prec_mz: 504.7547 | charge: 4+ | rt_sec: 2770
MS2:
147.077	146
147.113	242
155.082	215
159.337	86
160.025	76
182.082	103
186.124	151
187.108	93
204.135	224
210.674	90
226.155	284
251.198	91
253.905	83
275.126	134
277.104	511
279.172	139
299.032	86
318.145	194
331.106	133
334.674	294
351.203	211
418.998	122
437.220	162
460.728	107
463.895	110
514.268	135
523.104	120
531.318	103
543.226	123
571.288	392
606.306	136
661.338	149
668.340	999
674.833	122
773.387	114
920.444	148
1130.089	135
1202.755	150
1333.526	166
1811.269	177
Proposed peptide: HHRINFDKYHPGYFGK
Assignment confidence: 0.98
Other candidates: none found
Modified residues: none
Calculated monoisotopic mass: 2014.9914 Da
Intensity explained: 52%
Cleavages seen: 9 of 15
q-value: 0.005
Protein: Large ribosomal subunit protein uL15 (RPL27A, P46776)
Protein positions: 40-55
Taxon: Homo sapiens
Stretches of unproven order: R3-D7, K8-Y9
Annotated peaks:
* 147.113 = y1+
* 204.135 = y2+
* 351.203 = y3+
* 514.268 = y4+
* 571.288 = y5+
* 668.340 = y6+
* 334.674 = y6++
* 275.126 = b2+
* 920.444 = b7+
* 460.728 = b7++
* 606.306 = b9++
* 674.833 = b10++
* 186.124 = y2-H2O+
* 187.108 = y2-NH3+
* 155.082 = internal PG
* 318.145 = internal PGY

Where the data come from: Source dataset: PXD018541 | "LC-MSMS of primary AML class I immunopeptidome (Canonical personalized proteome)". This one is from Homo sapiens. Was there a digestion step? No, the peptides were measured without protease treatment. Run on Q Exactive HF.